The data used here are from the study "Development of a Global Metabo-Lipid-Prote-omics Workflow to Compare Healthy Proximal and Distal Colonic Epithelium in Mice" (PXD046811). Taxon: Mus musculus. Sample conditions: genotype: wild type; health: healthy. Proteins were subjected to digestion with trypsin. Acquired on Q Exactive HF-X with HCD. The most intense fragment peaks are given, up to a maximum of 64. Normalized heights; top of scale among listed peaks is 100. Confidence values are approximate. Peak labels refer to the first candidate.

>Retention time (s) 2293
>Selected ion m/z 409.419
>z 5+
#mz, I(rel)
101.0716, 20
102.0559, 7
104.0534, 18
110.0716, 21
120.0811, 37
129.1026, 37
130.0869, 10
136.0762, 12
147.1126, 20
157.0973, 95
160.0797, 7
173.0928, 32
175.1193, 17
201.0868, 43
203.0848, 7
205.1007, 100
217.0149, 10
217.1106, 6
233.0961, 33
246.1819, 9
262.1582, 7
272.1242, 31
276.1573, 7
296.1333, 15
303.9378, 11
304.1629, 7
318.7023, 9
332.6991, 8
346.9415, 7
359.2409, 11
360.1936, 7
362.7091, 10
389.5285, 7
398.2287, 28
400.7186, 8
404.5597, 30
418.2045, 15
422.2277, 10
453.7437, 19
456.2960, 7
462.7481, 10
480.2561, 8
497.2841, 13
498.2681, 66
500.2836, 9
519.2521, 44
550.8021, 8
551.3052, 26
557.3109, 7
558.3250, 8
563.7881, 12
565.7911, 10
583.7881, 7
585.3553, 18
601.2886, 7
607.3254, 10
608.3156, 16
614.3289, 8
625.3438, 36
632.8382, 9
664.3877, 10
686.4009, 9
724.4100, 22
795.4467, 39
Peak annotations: 175.1193 is y1, 304.1629 is y2, 418.2045 is y3, 519.2521 is y4, 498.2681 is y12+++, 551.3052 is b5, 276.1573 is b5++, 664.3877 is b6, 332.6991 is b6++, 500.2836 is b9++, 632.8382 is b11++, 422.2277 is b11+++, 614.3289 is y5-H2O, 601.2886 is int. PTHHQ, 101.0716 is immonium Q, 102.0559 is immonium E, 110.0716 is immonium H, 120.0811 is immonium F
Potential peptides:
  RHTGVIPTHHQFITNER | 99%
Elemental formula: C89H139N31O25
Monoisotopic mass: 2042.0558 Da
Explained intensity: 27%
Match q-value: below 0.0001
Likely interfering peptide: TMAEAVQNHVK [z=3] - 147.1126 is y1, 233.0961 is b2, 246.1819 is y2, 497.2841 is y4, 625.3438 is y5, 724.4100 is y6, 795.4467 is y7